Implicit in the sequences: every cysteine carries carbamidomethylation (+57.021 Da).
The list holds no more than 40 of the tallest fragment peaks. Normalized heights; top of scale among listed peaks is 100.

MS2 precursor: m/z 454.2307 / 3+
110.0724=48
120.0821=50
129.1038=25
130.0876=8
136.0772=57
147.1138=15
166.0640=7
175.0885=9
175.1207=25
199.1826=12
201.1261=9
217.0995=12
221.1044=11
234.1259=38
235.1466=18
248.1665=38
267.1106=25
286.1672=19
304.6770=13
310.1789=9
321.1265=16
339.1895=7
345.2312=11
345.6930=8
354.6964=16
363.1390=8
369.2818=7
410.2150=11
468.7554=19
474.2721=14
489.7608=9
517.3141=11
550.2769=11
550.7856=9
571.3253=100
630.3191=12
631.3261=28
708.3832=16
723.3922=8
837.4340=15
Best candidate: NFYVEHPEVAR
Est. probability: 99%
Elemental formula: C62H89N17O18
Precursor mass error: +9.6 ppm
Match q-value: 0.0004
Source protein: Probable ATP-dependent RNA helicase DDX17 (DDX17, Q92841)
Residues: 133-143
Protein's organism: Homo sapiens
Precursor neutral mass: 1359.670 Da
Residues whose order the peaks leave open: N1-F2, V9-A10
Assigned peaks: immonium H 110.0724; immonium F 120.0821; immonium Y 136.0772; y1 175.1207; a2 234.1259; int(EH) 267.1106; y5^2 286.1672; y3 345.2312; y6-18^2 345.6930; y6^2 354.6964; y7-18^2 410.2150; y8^2 468.7554; y4 474.2721; y9^2 550.2769; y5 571.3253; y6 708.3832; y7 837.4340

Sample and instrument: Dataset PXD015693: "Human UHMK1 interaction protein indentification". Sample species: Homo sapiens. The study asks how the kinase UHMK1 enhances transcriptional stimulation of ATF4 by identifying proteins that bind UHMK1. Flag-tagged UHMK1 was expressed in HEK293T cells, with an empty vector as control, and the immunocomplex was pulled down and analysed by tandem mass spectrometry. Experimental condition: strain: HEK293T; material: cells; extract: anti-Flag M2 immunoprecipitate, SDS-PAGE gel; method: LCQ Classic ion trap MS/MS. The proteins were cleaved with trypsin. The spectra were recorded with HCD fragmentation.